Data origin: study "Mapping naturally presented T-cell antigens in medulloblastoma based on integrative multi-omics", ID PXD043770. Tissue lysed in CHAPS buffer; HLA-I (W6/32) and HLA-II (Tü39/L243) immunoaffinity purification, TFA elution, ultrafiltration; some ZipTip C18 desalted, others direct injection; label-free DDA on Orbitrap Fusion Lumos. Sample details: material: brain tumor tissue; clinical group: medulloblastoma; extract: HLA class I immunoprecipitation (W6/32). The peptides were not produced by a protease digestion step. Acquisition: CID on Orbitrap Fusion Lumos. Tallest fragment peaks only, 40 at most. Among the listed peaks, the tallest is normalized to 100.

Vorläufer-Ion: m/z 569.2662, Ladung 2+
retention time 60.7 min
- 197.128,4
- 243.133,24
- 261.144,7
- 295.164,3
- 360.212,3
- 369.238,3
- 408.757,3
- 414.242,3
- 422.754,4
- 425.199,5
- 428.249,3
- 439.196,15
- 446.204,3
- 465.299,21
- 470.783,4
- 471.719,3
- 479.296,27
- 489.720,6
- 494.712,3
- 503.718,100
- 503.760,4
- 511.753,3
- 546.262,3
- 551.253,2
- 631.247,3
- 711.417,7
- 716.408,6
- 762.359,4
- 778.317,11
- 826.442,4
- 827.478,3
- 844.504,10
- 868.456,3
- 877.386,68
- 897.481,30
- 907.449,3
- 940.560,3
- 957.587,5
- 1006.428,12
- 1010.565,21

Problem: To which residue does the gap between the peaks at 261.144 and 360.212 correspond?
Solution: The spacing of 99.068 matches valine (V), whose residue mass is 99.068.

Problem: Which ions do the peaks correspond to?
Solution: 243.133 [y(2)-H2O] | 261.144 [y(2)] | 360.212 [y(3)] | 439.196 [b(7)++] | 494.712 [b(8)-H2O++] | 503.718 [b(8)++] | 511.753 [y(8)++] | 631.247 [b(5)] | 762.359 [internal-PDRM(ox)FV] | 778.317 [b(6)] | 877.386 [b(7)] | 1006.428 [b(8)]

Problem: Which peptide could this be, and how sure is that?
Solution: DPDRM(ox)FVEL [very high, 99%]
Looks chimeric with: KIADRFLLY, charge 2, m/z 569.83; its peaks: 295.164 [y(2)] | 428.249 [b(4)] | 711.417 [y(5)] | 826.442 [y(6)] | 844.504 [b(7)] | 897.481 [y(7)] | 957.587 [b(8)] | 1010.565 [y(8)]